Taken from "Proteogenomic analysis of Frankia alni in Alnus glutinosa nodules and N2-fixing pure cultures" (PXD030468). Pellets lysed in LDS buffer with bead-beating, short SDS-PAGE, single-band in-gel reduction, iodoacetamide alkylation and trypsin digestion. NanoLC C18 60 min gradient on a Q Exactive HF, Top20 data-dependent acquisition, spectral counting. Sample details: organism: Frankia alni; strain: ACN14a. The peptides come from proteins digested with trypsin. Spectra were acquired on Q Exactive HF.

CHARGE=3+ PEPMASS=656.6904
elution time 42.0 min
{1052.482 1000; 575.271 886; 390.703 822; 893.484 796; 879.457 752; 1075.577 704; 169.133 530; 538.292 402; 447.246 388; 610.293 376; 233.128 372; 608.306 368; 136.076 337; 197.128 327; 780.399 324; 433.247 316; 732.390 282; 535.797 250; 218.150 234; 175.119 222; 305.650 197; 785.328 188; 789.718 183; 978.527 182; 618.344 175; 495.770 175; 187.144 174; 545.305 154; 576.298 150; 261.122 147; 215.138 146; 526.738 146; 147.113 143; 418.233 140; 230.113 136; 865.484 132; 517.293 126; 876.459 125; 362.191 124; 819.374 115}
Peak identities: y1 (147.113); y2 (218.150); y4 (418.233); y5 (517.293); y6 (618.344); y7 (732.390); y8 (879.457); y9 (978.527); y10 (1075.577); y10(2+) (538.292); b6 (610.293); b6(2+) (305.650); b7(2+) (362.191); b8 (780.399); b8(2+) (390.703); b9 (893.484); b9(2+) (447.246); b10(2+) (495.770); b11(2+) (545.305); b9-NH3 (876.459); a9 (865.484); int(PV-CO) (169.133); int(PV) (197.128)
What it could be: {"KGGTEHLGLPVFNTVAEAK": 0.99}
Calculated mass: 1967.0476 Da; Precursor mass error: +0.9 ppm; Matched intensity: 60%; Cleavages seen: 12 of 18; Stretches of unproven order: K1-H6, A16-E17